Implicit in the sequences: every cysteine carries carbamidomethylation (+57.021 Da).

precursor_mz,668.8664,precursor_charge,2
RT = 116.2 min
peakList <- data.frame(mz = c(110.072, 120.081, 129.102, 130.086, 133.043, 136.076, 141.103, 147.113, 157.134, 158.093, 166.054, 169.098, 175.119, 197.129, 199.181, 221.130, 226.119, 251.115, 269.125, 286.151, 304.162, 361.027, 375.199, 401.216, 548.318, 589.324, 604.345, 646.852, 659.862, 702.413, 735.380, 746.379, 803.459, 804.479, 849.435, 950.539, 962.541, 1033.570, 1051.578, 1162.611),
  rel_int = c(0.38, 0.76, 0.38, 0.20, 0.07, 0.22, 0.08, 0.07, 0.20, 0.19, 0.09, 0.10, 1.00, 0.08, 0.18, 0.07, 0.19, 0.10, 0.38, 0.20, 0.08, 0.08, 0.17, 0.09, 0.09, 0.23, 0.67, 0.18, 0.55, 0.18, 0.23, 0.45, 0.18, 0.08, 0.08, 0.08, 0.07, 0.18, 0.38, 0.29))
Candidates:
1) ERTFTLTLAER | 99%
Mods: none | Calculated mass: 1335.7147 Da | Precursor error: +2.7 ppm | Matched intensity: 61% | Cleavages seen: 10 of 10 | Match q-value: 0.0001 | Neutral mass: 1335.718 Da | Residues the ladder does not order: none
Assigned peaks: immonium F 120.081 | y1-NH3 158.093 | y1 175.119 | b2-NH3 269.125 | b2 286.151 | y2 304.162 | y3 375.199 | y5 589.324 | y10^2+ 604.345 | prec-H2O^2+ 659.862 | y6 702.413 | y7 803.459 | b7 849.435 | y8 950.539 | b8 962.541 | b9 1033.570 | y9 1051.578 | b10 1162.611

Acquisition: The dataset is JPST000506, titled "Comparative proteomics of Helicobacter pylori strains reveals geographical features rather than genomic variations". Sample details: organism: Helicobacter pylori. Digestion was done with trypsin.